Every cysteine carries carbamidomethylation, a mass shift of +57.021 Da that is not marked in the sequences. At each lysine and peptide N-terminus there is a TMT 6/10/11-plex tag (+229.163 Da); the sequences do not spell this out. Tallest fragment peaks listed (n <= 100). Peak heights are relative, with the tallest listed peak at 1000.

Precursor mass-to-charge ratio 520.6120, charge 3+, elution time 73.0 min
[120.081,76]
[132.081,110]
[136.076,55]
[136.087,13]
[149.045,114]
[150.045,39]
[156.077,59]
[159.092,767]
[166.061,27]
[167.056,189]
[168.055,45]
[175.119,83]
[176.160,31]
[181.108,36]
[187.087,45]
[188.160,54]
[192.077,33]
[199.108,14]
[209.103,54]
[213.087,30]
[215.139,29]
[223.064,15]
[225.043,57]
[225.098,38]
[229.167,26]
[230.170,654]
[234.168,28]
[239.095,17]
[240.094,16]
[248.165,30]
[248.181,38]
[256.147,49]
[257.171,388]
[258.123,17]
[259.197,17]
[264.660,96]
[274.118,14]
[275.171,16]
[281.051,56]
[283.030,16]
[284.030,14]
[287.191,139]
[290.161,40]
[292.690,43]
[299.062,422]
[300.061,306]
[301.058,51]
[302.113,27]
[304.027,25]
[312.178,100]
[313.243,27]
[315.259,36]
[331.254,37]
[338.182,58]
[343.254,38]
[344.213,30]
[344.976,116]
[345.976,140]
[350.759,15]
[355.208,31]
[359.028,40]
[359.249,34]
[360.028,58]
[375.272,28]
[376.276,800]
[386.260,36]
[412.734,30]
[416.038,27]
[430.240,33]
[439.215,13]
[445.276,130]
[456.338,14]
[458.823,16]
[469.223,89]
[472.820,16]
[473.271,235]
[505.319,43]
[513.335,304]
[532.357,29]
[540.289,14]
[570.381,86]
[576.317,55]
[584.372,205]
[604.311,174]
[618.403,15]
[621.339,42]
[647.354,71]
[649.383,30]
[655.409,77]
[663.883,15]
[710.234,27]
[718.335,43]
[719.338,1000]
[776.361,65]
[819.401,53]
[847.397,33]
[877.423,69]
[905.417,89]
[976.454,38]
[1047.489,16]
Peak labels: 376.276 is y1 | 513.335 is y2 | 257.171 is y2²⁺ | 584.372 is y3 | 292.690 is y3²⁺ | 655.409 is y4 | 287.191 is b1 | 473.271 is b2 | 604.311 is b3 | 719.338 is b4 | 905.417 is b5 | 976.454 is b6 | 1047.489 is b7 | 359.249 is y1-NH3 | 412.734 is y5-NH3²⁺ | 259.197 is a1 | 445.276 is a2 | 576.317 is a3 | 877.423 is a5 | 181.108 is internal AH-CO | 209.103 is internal AH | 258.123 is internal WA | 274.118 is internal DW-CO | 302.113 is internal DW | 159.092 is imm(W) | 230.170 is tag ion
Top hit: GWMDWAAHK
Confidence: 99%
Mods: only the fixed ones
Formula: C67[13C]8H108N16[15N]2O16S
Theoretical neutral mass: 1558.8120 Da
Matched intensity: 58%
Cleavages seen: 8 of 8

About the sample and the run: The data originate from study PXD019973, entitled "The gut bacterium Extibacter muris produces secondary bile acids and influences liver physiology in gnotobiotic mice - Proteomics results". The sample originates from Mus musculus. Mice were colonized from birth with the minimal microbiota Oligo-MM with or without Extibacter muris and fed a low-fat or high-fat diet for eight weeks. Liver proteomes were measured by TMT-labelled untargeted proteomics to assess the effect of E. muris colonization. Experimental condition: material: liver. The protease used was trypsin. Source instrument: Q Exactive HF.